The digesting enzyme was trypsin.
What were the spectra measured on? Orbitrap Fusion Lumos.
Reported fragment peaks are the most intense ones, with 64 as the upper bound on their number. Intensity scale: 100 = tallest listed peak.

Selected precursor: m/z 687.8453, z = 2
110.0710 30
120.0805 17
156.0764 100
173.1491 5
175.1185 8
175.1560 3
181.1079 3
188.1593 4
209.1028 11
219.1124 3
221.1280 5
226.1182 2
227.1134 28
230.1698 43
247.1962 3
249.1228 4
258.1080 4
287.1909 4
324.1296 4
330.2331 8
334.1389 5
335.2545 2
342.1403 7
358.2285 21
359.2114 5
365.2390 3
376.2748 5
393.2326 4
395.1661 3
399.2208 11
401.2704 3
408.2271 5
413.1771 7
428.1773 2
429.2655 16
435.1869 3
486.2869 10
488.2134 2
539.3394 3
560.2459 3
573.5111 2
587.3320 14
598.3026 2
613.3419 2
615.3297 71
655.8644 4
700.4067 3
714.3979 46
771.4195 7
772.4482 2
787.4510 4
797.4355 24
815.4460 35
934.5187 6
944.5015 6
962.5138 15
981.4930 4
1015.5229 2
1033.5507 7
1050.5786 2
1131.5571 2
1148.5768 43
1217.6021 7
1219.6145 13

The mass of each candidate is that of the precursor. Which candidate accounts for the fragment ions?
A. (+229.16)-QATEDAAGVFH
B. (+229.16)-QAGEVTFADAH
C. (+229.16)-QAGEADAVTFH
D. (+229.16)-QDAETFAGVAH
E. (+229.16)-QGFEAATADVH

Option B, (+229.16)-QAGEVTFADAH. Compare the matched b and y ions: 4 for A, 15 for B, 6 for C, 5 for D and 3 for E.

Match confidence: 0.99
Assignments:
ion	m/z
immonium H	110.0710
immonium F	120.0805
y1+	156.0764
y2-H2O+	209.1028
int FA	219.1124
int TF-CO	221.1280
y2+	227.1134
whole tag	230.1698
int TF	249.1228
int AGE	258.1080
y3-H2O+	324.1296
a1+	330.2331
int FAD	334.1389
y3+	342.1403
b1+	358.2285
y4-H2O+	395.1661
a2+	401.2704
y4+	413.1771
b2+	429.2655
int TFAD	435.1869
b3+	486.2869
y5+	560.2459
a4+	587.3320
b4-NH3+	598.3026
b4+	615.3297
b5+	714.3979
a6+	787.4510
b6-H2O+	797.4355
b6+	815.4460
a7+	934.5187
b7-H2O+	944.5015
b7+	962.5138
b8+	1033.5507
b9-NH3+	1131.5571
b9+	1148.5768
b10+	1219.6145